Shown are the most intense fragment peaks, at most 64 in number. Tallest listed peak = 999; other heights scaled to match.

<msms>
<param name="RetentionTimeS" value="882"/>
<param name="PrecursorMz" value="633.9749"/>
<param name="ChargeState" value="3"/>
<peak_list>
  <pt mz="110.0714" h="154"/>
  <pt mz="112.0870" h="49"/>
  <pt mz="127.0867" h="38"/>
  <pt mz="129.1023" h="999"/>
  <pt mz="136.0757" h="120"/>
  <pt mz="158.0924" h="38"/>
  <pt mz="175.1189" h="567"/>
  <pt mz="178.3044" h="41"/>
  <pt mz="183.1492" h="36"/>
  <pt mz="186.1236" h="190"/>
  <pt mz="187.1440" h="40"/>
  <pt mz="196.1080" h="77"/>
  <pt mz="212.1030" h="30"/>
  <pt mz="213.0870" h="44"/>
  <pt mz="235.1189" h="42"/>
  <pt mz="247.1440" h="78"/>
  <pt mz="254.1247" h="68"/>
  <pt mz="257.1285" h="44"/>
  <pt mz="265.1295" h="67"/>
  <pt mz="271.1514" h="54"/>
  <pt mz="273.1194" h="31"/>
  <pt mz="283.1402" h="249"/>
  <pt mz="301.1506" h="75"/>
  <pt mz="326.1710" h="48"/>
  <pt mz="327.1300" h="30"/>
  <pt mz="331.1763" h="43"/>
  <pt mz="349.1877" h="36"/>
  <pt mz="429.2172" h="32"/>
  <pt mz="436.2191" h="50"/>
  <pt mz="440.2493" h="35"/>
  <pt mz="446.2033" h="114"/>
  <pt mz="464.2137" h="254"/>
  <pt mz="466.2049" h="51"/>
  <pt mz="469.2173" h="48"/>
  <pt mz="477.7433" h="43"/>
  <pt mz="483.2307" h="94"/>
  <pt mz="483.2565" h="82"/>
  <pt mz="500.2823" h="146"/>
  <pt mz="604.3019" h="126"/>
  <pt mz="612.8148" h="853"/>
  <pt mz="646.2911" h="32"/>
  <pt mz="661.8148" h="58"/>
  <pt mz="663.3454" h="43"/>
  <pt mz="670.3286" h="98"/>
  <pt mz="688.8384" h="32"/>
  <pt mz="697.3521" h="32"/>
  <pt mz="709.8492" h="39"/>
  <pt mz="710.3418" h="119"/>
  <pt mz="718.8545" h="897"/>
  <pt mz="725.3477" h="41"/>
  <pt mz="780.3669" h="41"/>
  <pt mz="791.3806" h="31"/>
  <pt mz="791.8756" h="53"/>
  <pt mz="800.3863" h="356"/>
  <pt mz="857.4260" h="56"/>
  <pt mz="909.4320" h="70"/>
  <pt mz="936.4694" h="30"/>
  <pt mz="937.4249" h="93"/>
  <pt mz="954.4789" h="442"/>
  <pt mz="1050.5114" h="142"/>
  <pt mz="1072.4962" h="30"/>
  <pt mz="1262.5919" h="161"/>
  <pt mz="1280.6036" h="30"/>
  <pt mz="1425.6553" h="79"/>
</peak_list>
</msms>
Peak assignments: 175.1189 = y1 | 500.2823 = y4 | 663.3454 = y5 | 857.4260 = y7 | 429.2172 = y7^2 | 954.4789 = y8 | 477.7433 = y8^2 | 612.8148 = y10^2 | 670.3286 = y11^2 | 718.8545 = y12^2 | 800.3863 = y13^2 | 301.1506 = b3 | 464.2137 = b4 | 158.0924 = y1-NH3 | 273.1194 = y2-NH3 | 483.2565 = y4-NH3 | 936.4694 = y8-H2O | 604.3019 = y10-NH3^2 | 661.8148 = y11-NH3^2 | 709.8492 = y12-H2O^2 | 710.3418 = y12-NH3^2 | 791.3806 = y13-H2O^2 | 791.8756 = y13-NH3^2 | 283.1402 = b3-H2O | 446.2033 = b4-H2O | 436.2191 = a4 | 186.1236 = int GK | 213.0870 = int PD | 235.1189 = int PH | 271.1514 = int NR | 326.1710 = int PLD | 327.1300 = int PDN | 349.1877 = int GKY | 483.2307 = int PDNR | 110.0714 = Imm-H | 112.0870 = Imm-R-NH3 | 136.0757 = Imm-Y
Proposed sequence: DGKYPDNRPHGYPLDR
Posterior probability: 0.99
Close rivals: none in contention
Modified residues: none
Calculated monoisotopic mass: 1898.9024 Da
Mass error: +0.3 ppm
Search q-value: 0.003
Order not fixed by the main ion series: D1-K3, N7-R8, H10-G11, P13-D15

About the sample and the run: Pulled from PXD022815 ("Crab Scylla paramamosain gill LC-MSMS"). Sample source (organism): Scylla paramamosain. Gill proteins extracted with 8 M urea and sonication, cleaned up, separated by SDS-PAGE in five fractions, in-gel trypsin digestion, fractions pooled; C18 nanoLC with 194 min gradient on Orbitrap Fusion Lumos, DDA HCD; MaxQuant LFQ. Protein cleavage by trypsin. The peptide ions were fragmented by HCD; the mass spectrometer was Orbitrap Fusion Lumos.